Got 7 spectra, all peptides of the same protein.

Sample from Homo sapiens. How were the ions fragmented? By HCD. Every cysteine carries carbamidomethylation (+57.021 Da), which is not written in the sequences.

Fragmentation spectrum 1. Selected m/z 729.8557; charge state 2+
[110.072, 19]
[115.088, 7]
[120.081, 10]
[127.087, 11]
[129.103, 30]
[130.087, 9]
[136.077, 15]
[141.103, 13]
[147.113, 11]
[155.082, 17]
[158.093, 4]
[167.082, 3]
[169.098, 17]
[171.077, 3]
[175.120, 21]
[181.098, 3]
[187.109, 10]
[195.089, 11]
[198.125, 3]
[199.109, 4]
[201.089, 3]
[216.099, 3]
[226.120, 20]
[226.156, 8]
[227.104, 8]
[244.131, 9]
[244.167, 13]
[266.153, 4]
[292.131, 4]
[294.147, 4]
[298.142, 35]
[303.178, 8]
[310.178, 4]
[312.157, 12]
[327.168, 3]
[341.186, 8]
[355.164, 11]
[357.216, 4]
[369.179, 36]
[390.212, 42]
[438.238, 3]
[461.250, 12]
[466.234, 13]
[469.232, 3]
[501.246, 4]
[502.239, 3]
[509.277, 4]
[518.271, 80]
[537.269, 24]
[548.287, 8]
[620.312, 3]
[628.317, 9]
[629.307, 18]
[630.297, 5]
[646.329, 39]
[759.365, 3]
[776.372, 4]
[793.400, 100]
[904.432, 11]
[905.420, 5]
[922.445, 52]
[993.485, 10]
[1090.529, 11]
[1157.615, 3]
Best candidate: [-17.0265]-QSLGPAEFQGASQR (99%)
Peaks accounted for: 175.120 = y1, 303.178 = y2, 390.212 = y3, 461.250 = y4, 518.271 = y5, 646.329 = y6, 793.400 = y7, 922.445 = y8, 993.485 = y9, 1090.529 = y10, 312.157 = b3, 369.179 = b4, 466.234 = b5, 537.269 = b6, 158.093 = y1-NH3, 501.246 = y5-NH3, 628.317 = y6-H2O, 629.307 = y6-NH3, 776.372 = y7-NH3, 904.432 = y8-H2O, 905.420 = y8-NH3, 294.147 = b3-H2O, 171.077 = a2, 341.186 = a4, 438.238 = a5, 509.277 = a6, 127.087 = internal GP-CO, 141.103 = internal PA-CO, 155.082 = internal GP, 169.098 = internal PA, 201.089 = internal AE, 216.099 = internal SQ, 226.120 = internal GPA, 298.142 = internal PAE, 355.164 = internal GPAE, 120.081 = immonium F

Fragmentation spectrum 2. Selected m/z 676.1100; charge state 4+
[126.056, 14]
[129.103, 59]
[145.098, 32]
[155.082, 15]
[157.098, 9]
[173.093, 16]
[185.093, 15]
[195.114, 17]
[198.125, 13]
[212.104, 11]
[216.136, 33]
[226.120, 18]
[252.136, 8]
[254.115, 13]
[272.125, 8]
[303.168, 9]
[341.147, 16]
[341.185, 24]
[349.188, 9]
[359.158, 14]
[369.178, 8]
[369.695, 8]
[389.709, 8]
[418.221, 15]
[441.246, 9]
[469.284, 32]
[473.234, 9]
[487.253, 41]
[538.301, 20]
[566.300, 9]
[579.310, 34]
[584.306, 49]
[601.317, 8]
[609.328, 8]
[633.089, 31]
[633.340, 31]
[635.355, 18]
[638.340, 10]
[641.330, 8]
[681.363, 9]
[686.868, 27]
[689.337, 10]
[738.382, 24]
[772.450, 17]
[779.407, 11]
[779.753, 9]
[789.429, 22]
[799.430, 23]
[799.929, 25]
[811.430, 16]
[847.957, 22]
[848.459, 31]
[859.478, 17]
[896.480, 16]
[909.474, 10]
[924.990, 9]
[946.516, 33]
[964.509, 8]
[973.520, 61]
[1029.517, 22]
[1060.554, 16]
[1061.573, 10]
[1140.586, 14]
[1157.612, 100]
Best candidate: TAPPSSSKPGPPPQSKPNSSFRPPQK (99%)
Peaks accounted for: 469.284 = y4, 772.450 = y6, 859.478 = y7, 946.516 = y8, 1060.554 = y9, 1157.612 = y10, 579.310 = y10(2+), 686.868 = y12(2+), 799.430 = y14(2+), 847.957 = y15(2+), 896.480 = y16(2+), 924.990 = y17(2+), 973.520 = y18(2+), 811.430 = y23(3+), 633.089 = y24(4+), 173.093 = b2, 601.317 = b13(2+), 129.103 = y1-H2O, 1140.586 = y10-NH3, 964.509 = y18-H2O(2+), 155.082 = b2-H2O, 252.136 = b3-H2O, 349.188 = b4-H2O, 738.382 = b8-H2O, 369.695 = b8-H2O(2+), 418.221 = b9-H2O(2+), 145.098 = a2, 157.098 = internal PS-CO, 185.093 = internal PS, 195.114 = internal PP, 198.125 = internal PQ-CO, 212.104 = internal PN, 216.136 = internal SK, 226.120 = internal PQ, 254.115 = internal PSS-H2O, 272.125 = internal PSS, 303.168 = internal SSK, 359.158 = internal PSSS, 369.178 = internal PPSS, 441.246 = internal PQSK, 487.253 = internal PSSSK, 538.301 = internal PPQSK, 584.306 = internal PPSSSK, 635.355 = internal PPPQSK, 689.337 = internal PNSSFR, 633.340 = y24(4+)+i, 799.929 = y14(2+)+i, 848.459 = y15(2+)+i

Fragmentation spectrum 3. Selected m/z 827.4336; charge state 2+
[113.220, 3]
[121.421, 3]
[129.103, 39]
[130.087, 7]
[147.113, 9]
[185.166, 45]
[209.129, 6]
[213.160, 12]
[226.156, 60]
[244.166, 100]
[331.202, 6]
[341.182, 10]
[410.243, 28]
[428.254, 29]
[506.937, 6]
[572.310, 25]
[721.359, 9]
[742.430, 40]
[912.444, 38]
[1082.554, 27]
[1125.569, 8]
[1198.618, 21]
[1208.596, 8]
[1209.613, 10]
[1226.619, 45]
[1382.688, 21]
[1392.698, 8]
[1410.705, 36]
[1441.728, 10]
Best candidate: LVGSATGRPGGEGSPSPK (99%)
Peaks accounted for: 147.113 = y1, 244.166 = y2, 331.202 = y3, 572.310 = y6, 912.444 = y10, 1125.569 = y12, 1441.728 = y16, 721.359 = y16(2+), 213.160 = b2, 428.254 = b5, 742.430 = b8, 1082.554 = b12, 1226.619 = b14, 1410.705 = b16, 129.103 = y1-H2O, 130.087 = y1-NH3, 226.156 = y2-H2O, 410.243 = b5-H2O, 1208.596 = b14-H2O, 1209.613 = b14-NH3, 1392.698 = b16-H2O, 185.166 = a2, 1198.618 = a14

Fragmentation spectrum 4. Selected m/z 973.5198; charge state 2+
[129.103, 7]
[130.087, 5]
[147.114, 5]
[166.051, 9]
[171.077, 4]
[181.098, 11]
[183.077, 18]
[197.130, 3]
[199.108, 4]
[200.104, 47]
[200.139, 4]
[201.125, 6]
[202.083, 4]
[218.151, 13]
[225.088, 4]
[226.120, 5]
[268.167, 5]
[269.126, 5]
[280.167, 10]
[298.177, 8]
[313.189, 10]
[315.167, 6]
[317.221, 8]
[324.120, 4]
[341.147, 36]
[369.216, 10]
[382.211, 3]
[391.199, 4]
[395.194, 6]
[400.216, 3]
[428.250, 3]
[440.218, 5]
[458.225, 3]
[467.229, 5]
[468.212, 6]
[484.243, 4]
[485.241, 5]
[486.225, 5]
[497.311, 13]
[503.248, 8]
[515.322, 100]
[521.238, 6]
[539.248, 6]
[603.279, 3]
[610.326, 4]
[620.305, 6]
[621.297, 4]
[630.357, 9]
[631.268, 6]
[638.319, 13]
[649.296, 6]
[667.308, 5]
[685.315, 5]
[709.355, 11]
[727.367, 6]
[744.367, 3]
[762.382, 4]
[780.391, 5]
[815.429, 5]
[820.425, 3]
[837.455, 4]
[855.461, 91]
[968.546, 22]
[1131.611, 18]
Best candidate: AQISTSNLYLPQDPTVAK (99%)
Peaks accounted for: 147.114 = y1, 218.151 = y2, 317.221 = y3, 515.322 = y5, 855.461 = y8, 968.546 = y9, 1131.611 = y10, 200.104 = b2, 313.189 = b3, 815.429 = b8, 129.103 = y1-H2O, 130.087 = y1-NH3, 200.139 = y2-H2O, 201.125 = y2-NH3, 497.311 = y5-H2O, 837.455 = y8-H2O, 183.077 = b2-NH3, 382.211 = b4-H2O, 484.243 = b5-NH3, 685.315 = b7-NH3, 181.098 = internal PT-H2O, 199.108 = internal PT, 202.083 = internal SN, 226.120 = internal PQ, 280.167 = internal PTV-H2O, 298.177 = internal PTV, 315.167 = internal SNL, 341.147 = internal PQD, 369.216 = internal PTVA, 391.199 = internal NLY, 539.248 = internal PQDPT, 638.319 = internal PQDPTV

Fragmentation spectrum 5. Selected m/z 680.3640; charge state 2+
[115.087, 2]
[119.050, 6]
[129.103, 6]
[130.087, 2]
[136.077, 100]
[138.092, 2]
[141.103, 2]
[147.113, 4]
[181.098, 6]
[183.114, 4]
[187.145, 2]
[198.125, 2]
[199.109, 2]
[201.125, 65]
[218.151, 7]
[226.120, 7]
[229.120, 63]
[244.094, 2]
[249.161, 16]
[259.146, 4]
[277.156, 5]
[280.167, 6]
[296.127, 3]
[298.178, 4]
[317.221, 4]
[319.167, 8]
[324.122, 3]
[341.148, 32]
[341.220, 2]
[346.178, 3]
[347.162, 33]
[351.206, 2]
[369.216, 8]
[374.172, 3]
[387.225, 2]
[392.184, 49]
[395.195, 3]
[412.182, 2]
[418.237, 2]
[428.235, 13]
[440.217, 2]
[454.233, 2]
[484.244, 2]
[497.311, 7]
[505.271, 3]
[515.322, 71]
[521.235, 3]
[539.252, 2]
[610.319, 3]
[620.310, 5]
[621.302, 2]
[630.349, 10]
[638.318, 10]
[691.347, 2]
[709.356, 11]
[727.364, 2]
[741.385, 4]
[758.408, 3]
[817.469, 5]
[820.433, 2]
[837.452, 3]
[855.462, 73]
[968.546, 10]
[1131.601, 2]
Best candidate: N[+0.9840]LYLPQDPTVAK (99%)
Peaks accounted for: 147.113 = y1, 218.151 = y2, 317.221 = y3, 515.322 = y5, 630.349 = y6, 758.408 = y7, 855.462 = y8, 428.235 = y8(2+), 968.546 = y9, 1131.601 = y10, 229.120 = b2, 392.184 = b3, 505.271 = b4, 129.103 = y1-H2O, 130.087 = y1-NH3, 497.311 = y5-H2O, 741.385 = y7-NH3, 837.452 = y8-H2O, 374.172 = b3-H2O, 201.125 = a2, 181.098 = internal PT-H2O, 198.125 = internal PQ-CO, 199.109 = internal PT, 226.120 = internal PQ, 244.094 = internal QD, 249.161 = internal LY-CO, 277.156 = internal LY, 280.167 = internal PTV-H2O, 298.178 = internal PTV, 341.148 = internal PQD, 369.216 = internal PTVA, 454.233 = internal LPQD, 539.252 = internal PQDPT, 638.318 = internal PQDPTV, 136.077 = immonium Y

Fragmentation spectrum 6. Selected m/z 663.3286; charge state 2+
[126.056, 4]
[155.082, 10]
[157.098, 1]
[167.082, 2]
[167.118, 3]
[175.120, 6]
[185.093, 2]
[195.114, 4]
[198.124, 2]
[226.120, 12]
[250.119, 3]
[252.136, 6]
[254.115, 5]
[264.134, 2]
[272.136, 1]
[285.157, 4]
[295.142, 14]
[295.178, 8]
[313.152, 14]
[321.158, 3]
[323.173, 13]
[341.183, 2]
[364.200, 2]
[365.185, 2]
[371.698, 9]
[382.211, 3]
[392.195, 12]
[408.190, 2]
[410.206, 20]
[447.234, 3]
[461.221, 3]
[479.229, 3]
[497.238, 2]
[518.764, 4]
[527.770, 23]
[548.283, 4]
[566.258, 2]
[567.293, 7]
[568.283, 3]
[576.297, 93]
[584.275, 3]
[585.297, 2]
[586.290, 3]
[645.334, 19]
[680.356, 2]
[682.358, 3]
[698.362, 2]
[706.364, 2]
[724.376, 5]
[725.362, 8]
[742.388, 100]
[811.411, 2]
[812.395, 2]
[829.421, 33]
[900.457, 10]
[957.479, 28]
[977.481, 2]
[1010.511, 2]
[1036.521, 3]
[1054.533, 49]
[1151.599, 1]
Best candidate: SSPPGASPPTGTNR (99%)
Peaks accounted for: 175.120 = y1, 447.234 = y4, 548.283 = y5, 645.334 = y6, 742.388 = y7, 371.698 = y7(2+), 829.421 = y8, 900.457 = y9, 957.479 = y10, 1054.533 = y11, 527.770 = y11(2+), 576.297 = y12(2+), 497.238 = b6, 584.275 = b7, 272.136 = y2-NH3, 724.376 = y7-H2O, 725.362 = y7-NH3, 811.411 = y8-H2O, 812.395 = y8-NH3, 1036.521 = y11-H2O, 518.764 = y11-H2O(2+), 567.293 = y12-H2O(2+), 254.115 = b3-H2O, 408.190 = b5-H2O, 479.229 = b6-H2O, 566.258 = b7-H2O, 155.082 = internal PG, 157.098 = internal SP-CO, 167.082 = internal SP-H2O, 167.118 = internal PP-CO, 185.093 = internal SP, 195.114 = internal PP, 226.120 = internal PGA, 252.136 = internal PPG, 313.152 = internal PGAS, 323.173 = internal PPGA, 410.206 = internal PPGAS

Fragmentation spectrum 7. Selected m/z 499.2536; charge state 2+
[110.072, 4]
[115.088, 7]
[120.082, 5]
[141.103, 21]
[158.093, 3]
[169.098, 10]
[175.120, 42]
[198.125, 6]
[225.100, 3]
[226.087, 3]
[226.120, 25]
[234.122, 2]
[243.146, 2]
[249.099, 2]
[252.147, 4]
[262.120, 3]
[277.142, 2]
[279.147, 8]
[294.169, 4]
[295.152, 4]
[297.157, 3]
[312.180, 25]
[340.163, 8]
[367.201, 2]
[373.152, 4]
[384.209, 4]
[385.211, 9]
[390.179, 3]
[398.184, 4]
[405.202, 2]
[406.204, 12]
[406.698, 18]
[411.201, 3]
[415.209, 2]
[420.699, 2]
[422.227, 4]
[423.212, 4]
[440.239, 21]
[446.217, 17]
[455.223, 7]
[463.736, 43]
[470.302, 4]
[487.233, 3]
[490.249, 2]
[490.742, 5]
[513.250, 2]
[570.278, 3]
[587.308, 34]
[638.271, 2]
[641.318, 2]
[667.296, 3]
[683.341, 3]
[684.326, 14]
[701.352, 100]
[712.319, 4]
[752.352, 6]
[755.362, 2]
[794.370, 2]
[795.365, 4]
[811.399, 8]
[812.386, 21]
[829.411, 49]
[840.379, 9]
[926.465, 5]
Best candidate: APQNFQHR (99%)
Peaks accounted for: 175.120 = y1, 312.180 = y2, 440.239 = y3, 587.308 = y4, 701.352 = y5, 829.411 = y6, 415.209 = y6(2+), 926.465 = y7, 463.736 = y7(2+), 169.098 = b2, 297.157 = b3, 411.201 = b4, 158.093 = y1-NH3, 294.169 = y2-H2O, 295.152 = y2-NH3, 422.227 = y3-H2O, 423.212 = y3-NH3, 570.278 = y4-NH3, 684.326 = y5-NH3, 812.386 = y6-NH3, 406.698 = y6-NH3(2+), 455.223 = y7-NH3(2+), 279.147 = b3-H2O, 141.103 = a2, 490.249 = p-H2O(2+), 490.742 = p-NH3(2+), 198.125 = internal PQ-CO, 226.120 = internal PQ, 262.120 = internal NF, 340.163 = internal PQN, 390.179 = internal QNF, 487.233 = internal PQNF, 752.352 = internal PQNFQH, 110.072 = immonium H, 120.082 = immonium F

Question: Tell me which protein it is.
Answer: Serine/threonine-protein kinase PAK 6 (PAK6, Q9NQU5).

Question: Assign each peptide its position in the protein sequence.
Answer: APQNFQHR (14-21), QSLGPAEFQGASQR (178-191), SSPPGASPPTGTNR (201-214), LVGSATGRPGGEGSPSPK (233-250), TAPPSSSKPGPPPQSKPNSSFRPPQK (271-296), AQISTSNLYLPQDPTVAK (357-374), NLYLPQDPTVAK (363-374).

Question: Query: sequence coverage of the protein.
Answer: Sequence coverage is 14% (98 of 681 residues).